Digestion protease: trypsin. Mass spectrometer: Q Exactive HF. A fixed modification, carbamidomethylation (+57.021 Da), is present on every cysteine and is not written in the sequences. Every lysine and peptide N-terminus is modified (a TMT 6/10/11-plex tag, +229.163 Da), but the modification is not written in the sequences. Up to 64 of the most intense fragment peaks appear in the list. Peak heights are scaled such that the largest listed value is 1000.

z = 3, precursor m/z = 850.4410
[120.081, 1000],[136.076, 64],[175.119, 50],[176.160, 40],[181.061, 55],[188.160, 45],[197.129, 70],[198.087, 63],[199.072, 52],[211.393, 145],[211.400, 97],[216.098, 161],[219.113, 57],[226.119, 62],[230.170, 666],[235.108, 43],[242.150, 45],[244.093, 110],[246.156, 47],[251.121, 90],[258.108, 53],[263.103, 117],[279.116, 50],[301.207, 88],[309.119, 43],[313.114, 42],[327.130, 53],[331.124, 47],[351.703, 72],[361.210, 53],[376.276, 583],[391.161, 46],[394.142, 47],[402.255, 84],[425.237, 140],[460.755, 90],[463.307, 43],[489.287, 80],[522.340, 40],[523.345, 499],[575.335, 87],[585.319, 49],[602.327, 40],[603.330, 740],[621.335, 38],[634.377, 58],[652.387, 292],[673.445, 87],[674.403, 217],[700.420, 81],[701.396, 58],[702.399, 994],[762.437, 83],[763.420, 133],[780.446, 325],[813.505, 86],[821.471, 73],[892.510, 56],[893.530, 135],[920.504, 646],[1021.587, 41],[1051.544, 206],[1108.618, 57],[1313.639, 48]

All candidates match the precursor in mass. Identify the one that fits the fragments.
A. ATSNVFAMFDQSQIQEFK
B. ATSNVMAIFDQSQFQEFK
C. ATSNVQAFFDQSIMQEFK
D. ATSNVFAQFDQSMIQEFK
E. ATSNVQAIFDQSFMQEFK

A, which is ATSNVFAMFDQSQIQEFK. Matched b and y fragment ions: 15 for A, 9 for B, 9 for C, 11 for D and 9 for E.

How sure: 0.99
Interpreted peaks:
imm(F) 120.081
int QS-H2O 198.087
int QS 216.098
int FA 219.113
intact tag 230.170
int FD-CO 235.108
int QI 242.150
int DQ 244.093
int MF-CO 251.121
int QE 258.108
int FD 263.103
int MF 279.116
b1 301.207
int DQS-H2O 313.114
int DQS 331.124
y1 376.276
int FDQ 391.161
int MFD 394.142
b2 402.255
b3 489.287
y2 523.345
a4 575.335
b4-H2O 585.319
b4 603.330
y3-H2O 634.377
y3 652.387
a5 674.403
b5 702.399
y4-H2O 762.437
y4-NH3 763.420
y4 780.446
a7 892.510
y5 893.530
b7 920.504
y6 1021.587
b8 1051.544
y7 1108.618
b10 1313.639